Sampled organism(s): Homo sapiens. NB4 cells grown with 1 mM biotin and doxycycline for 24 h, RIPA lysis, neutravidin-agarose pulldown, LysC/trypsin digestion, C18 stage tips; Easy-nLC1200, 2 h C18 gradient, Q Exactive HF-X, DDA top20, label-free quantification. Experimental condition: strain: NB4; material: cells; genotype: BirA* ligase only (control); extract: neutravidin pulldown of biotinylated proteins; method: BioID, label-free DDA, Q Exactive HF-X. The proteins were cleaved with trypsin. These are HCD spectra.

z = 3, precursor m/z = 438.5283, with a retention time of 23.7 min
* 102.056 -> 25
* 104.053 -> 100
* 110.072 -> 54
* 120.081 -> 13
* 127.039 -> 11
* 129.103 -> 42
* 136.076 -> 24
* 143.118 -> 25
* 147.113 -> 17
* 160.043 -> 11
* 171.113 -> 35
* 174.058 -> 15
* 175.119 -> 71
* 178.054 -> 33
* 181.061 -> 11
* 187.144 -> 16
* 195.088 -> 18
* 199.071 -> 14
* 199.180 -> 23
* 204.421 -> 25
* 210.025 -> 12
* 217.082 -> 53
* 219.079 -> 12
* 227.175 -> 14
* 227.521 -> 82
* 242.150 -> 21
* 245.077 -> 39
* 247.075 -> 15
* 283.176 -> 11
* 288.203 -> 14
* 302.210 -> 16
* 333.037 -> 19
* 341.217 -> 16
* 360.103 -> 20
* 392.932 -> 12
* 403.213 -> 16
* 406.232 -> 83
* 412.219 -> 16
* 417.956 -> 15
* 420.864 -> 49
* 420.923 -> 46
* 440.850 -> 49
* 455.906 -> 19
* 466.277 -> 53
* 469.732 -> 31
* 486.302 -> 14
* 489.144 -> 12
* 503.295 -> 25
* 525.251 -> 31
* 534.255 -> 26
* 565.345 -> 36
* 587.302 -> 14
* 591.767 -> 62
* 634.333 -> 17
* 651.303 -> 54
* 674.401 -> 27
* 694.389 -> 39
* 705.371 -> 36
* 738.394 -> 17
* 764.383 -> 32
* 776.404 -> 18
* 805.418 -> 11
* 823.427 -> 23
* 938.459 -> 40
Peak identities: y1 +R = 175.12; y3 +YK = 466.28; y4 +V = 565.35; y4 2+ = 283.18; y5 +E = 694.39; y6 +E = 823.43; y6 2+ = 412.22; y7 +D = 938.46; y7 2+ = 469.73; y8 2+ +E = 534.26; y9 2+ +D = 591.77; b2 +MD = 247.08; y6-H2O = 805.42; y6-H2O 2+ = 403.21; y8-H2O 2+ = 525.25; a2 = 219.08; internal-DED = 360.10; internal-DEDE = 489.14; imm. E = 102.06; imm. M = 104.05; imm. Y = 136.08
Potential peptides:
  MDEDEEVYKR 0.99
PTMs: none
Formula: C54H84N14O22S
Monoisotopic mass: 1312.5605 Da
Precursor error: +1.9 ppm
Source protein: Microfibrillar-associated protein 1 (MFAP1, P55081)
Observed mass: 1312.563 Da
Termini: one end was not made by the enzyme
Order not fixed by the main ion series: Y8-K9